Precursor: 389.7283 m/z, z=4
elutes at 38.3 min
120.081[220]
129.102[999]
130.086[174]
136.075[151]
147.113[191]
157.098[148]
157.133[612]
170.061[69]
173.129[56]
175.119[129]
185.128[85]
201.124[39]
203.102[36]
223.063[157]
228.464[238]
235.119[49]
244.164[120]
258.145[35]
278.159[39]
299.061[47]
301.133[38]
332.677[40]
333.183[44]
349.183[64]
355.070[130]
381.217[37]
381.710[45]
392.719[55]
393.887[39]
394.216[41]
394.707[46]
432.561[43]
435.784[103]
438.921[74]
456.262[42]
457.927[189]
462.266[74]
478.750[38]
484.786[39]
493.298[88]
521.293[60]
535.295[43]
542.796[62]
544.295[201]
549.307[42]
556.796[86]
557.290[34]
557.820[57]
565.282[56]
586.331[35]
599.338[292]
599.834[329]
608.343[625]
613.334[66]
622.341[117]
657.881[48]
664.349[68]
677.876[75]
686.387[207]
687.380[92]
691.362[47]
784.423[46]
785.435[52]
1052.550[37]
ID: ALGVTEDRLRGQLK
Est. probability: 0.99
Other contenders: n/a
Mods: none | Error: -0.1 ppm | Intensity explained: 59% | Backbone bonds with an ion: 7 of 13 | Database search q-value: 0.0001 | Source protein: Mitochondrial proton/calcium exchanger protein (LETM1, O95202) | Neutral mass: 1554.884 Da
Assigned peaks: 147.113 is y1 | 435.784 is y7++ | 493.298 is y8++ | 557.820 is y9++ | 608.343 is y10++ | 657.881 is y11++ | 438.921 is y11+++ | 686.387 is y12++ | 457.927 is y12+++ | 185.128 is b2 | 129.102 is y1-H2O | 130.086 is y1-NH3 | 484.786 is y8-NH3++ | 549.307 is y9-NH3++ | 599.338 is y10-H2O++ | 599.834 is y10-NH3++ | 677.876 is y12-NH3++ | 157.133 is a2 | 157.098 is int. GV | 173.129 is int. VT-CO | 201.124 is int. VT | 258.145 is int. GVT

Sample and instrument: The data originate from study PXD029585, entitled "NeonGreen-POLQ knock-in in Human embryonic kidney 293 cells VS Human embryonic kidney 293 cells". The sample under study is from Homo sapiens. Sample conditions: strain: HEK-293T; material: nuclear extract; extract: mNeonGreen-Trap immunoprecipitation. Protease used: trypsin. Fragmentation by HCD; spectra measured on Orbitrap Exploris 480.